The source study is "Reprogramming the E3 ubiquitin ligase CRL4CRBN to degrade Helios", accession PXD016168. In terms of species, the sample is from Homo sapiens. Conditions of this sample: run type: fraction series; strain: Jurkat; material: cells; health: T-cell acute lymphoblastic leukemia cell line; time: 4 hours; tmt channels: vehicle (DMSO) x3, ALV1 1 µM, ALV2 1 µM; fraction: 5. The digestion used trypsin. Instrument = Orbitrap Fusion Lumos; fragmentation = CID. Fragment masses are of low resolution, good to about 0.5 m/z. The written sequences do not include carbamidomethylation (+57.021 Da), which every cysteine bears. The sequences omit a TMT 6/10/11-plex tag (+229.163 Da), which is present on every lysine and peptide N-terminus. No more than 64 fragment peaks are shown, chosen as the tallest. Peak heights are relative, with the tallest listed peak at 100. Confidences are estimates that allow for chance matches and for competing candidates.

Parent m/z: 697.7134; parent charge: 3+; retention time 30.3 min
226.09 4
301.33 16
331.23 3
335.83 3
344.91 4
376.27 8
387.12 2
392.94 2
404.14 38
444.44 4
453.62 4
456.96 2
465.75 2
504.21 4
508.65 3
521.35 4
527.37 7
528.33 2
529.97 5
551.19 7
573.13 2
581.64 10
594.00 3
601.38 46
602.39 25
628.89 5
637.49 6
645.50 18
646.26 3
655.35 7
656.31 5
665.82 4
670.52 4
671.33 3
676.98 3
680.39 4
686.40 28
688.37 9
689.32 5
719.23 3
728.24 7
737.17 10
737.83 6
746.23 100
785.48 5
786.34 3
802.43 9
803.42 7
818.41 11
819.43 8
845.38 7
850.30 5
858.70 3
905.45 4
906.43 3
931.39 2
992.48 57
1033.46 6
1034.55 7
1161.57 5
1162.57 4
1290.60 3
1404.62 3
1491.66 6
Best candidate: TPVQYSQQQNSPQK
Reliability: confident
Error: +1.0 ppm | Explained intensity: 51% | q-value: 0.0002 | From protein: Proliferation marker protein Ki-67 (MKI67, P46013) | Protein positions: 347-360 | Organism: Homo sapiens | Neutral mass: 2090.118 Da | Order not fixed by the main ion series: P2-V3
Marked peaks:
* 376.27 = y1
* 504.21 = y2
* 601.38 = y3
* 301.33 = y3++
* 688.37 = y4
* 802.43 = y5
* 465.75 = y6++
* 529.97 = y7++
* 594.00 = y8++
* 331.23 = b1
* 527.37 = b3
* 655.35 = b4
* 818.41 = b5
* 905.45 = b6
* 1033.46 = b7
* 1161.57 = b8
* 581.64 = b8++
* 645.50 = b9++
* 746.23 = b11++
* 737.17 = b11-H2O++
* 528.33 = b3 M+1
* 689.32 = y4 M+1
* 819.43 = b5 M+1
* 1162.57 = b8 M+1